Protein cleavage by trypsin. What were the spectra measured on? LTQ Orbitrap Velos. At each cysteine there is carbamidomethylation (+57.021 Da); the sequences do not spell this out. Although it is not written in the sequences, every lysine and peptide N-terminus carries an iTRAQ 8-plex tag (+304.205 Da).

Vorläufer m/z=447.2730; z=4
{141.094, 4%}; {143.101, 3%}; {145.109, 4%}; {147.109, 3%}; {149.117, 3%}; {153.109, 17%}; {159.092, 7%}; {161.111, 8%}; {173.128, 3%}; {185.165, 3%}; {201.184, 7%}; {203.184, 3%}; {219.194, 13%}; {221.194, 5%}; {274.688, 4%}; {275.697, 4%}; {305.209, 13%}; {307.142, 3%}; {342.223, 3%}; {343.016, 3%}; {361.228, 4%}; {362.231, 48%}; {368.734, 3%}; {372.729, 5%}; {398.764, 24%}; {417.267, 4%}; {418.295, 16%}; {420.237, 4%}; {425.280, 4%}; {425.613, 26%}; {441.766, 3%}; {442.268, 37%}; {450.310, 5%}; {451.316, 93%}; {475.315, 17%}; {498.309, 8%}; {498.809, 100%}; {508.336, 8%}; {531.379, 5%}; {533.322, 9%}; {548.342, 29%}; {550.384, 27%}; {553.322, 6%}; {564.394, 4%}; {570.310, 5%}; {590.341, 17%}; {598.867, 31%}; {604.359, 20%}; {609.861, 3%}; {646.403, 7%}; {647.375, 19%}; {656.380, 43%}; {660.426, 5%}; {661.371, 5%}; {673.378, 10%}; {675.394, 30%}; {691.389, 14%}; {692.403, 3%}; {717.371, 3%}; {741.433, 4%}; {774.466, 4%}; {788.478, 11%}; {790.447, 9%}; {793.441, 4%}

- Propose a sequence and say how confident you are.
  GIDTVLFERK
Reliability: firm
Not ruled out: none found

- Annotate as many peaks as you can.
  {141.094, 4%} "?"; {143.101, 3%} "?"; {145.109, 4%} "?"; {147.109, 3%} "?"; {149.117, 3%} "?"; {153.109, 17%} "?"; {159.092, 7%} "?"; {161.111, 8%} "?"; {173.128, 3%} "?"; {185.165, 3%} "?"; {201.184, 7%} "?"; {203.184, 3%} "?"; {219.194, 13%} "?"; {221.194, 5%} "?"; {274.688, 4%} "?"; {275.697, 4%} "?"; {305.209, 13%} "whole tag"; {307.142, 3%} "?"; {342.223, 3%} "?"; {343.016, 3%} "?"; {361.228, 4%} "?"; {362.231, 48%} "b1"; {368.734, 3%} "y3^2"; {372.729, 5%} "?"; {398.764, 24%} "?"; {417.267, 4%} "?"; {418.295, 16%} "?"; {420.237, 4%} "?"; {425.280, 4%} "?"; {425.613, 26%} "?"; {441.766, 3%} "?"; {442.268, 37%} "y4^2"; {450.310, 5%} "?"; {451.316, 93%} "y1"; {475.315, 17%} "b2"; {498.309, 8%} "?"; {498.809, 100%} "y5^2"; {508.336, 8%} "?"; {531.379, 5%} "?"; {533.322, 9%} "?"; {548.342, 29%} "y6^2"; {550.384, 27%} "?"; {553.322, 6%} "?"; {564.394, 4%} "?"; {570.310, 5%} "?"; {590.341, 17%} "b3"; {598.867, 31%} "y7^2"; {604.359, 20%} "?"; {609.861, 3%} "?"; {646.403, 7%} "?"; {647.375, 19%} "y8-H2O^2"; {656.380, 43%} "y8^2"; {660.426, 5%} "?"; {661.371, 5%} "?"; {673.378, 10%} "b4-H2O"; {675.394, 30%} "?"; {691.389, 14%} "b4"; {692.403, 3%} "?"; {717.371, 3%} "?"; {741.433, 4%} "?"; {774.466, 4%} "?"; {788.478, 11%} "?"; {790.447, 9%} "?"; {793.441, 4%} "?"

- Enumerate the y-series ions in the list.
  y1, y3, y4, y5, y6, y7 and y8.

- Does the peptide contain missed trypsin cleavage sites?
  The number of missed sites is 1: after R9.